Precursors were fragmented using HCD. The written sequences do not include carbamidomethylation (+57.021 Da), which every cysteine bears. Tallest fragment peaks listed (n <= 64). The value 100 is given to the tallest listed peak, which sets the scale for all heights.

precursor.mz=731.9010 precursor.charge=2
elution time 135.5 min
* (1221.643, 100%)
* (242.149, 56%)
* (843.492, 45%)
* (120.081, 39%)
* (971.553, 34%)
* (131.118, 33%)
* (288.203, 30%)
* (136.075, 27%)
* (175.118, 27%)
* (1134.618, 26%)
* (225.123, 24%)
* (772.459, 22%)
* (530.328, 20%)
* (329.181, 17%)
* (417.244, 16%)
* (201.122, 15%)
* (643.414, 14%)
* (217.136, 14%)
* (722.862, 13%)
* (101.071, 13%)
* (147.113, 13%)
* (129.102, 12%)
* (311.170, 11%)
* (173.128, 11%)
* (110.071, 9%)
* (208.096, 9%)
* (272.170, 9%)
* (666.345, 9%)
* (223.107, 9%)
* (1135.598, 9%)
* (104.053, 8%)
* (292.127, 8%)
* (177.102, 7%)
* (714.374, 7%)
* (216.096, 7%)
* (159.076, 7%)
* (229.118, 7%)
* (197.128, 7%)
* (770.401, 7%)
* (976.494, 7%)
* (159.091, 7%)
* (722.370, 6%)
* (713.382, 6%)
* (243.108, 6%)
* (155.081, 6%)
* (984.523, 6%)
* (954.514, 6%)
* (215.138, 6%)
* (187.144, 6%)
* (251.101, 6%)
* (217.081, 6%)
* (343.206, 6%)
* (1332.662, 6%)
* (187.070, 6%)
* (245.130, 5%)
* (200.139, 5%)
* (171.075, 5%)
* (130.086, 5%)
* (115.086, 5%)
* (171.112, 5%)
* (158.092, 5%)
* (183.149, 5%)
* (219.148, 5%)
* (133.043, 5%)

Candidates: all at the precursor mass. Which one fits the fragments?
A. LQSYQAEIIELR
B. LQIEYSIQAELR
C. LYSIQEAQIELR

Answer: A
Match counts for b and y ions: 12 for A, 5 for B and 4 for C.

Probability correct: 0.99
Peaks accounted for: 1221.643: y10, 242.149: b2, 843.492: y7, 971.553: y8, 288.203: y2, 136.075: imm(Y), 175.118: y1, 1134.618: y9, 225.123: b2-NH3, 772.459: y6, 530.328: y4, 329.181: b3, 417.244: y3, 643.414: y5, 101.071: imm(Q), 311.170: b3-H2O, 666.345: y11-H2O²⁺, 223.107: SY-CO internal, 292.127: YQ internal, 216.096: QS internal, 251.101: SY internal, 158.092: y1-NH3